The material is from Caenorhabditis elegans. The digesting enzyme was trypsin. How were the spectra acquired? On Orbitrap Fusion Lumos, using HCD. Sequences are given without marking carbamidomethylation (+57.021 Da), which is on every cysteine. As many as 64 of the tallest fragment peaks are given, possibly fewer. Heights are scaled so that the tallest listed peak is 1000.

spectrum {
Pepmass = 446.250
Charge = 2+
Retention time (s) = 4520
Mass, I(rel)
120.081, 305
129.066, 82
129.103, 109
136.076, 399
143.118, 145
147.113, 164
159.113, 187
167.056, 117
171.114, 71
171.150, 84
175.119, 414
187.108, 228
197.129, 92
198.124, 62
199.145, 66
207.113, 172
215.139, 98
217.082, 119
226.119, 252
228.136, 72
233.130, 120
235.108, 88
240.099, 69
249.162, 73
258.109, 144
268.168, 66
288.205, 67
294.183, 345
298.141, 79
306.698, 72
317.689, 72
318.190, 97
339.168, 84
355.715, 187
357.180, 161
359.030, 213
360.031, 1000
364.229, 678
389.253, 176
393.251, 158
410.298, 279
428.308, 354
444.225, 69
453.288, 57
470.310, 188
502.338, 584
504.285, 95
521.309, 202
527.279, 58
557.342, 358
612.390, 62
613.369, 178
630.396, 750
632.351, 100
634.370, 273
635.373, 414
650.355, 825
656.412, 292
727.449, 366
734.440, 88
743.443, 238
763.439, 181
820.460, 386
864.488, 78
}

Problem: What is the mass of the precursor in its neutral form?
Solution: Using (m/z − 1.00728) × 2, the mass is 890.485 Da.

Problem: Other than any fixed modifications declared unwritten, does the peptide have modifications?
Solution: None.

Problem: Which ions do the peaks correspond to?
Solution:
m/z 147.113: y1
m/z 294.183: y2
m/z 393.251: y3
m/z 521.309: y4
m/z 650.355: y5
m/z 763.439: y6
m/z 820.460: y7
m/z 129.066: b2
m/z 129.103: y1-H2O
m/z 504.285: y4-NH3
m/z 339.168: internal-EQV-H2O
m/z 357.180: internal-EQV
m/z 120.081: immonium F

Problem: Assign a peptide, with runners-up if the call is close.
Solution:
- AGIEQVFK: 99%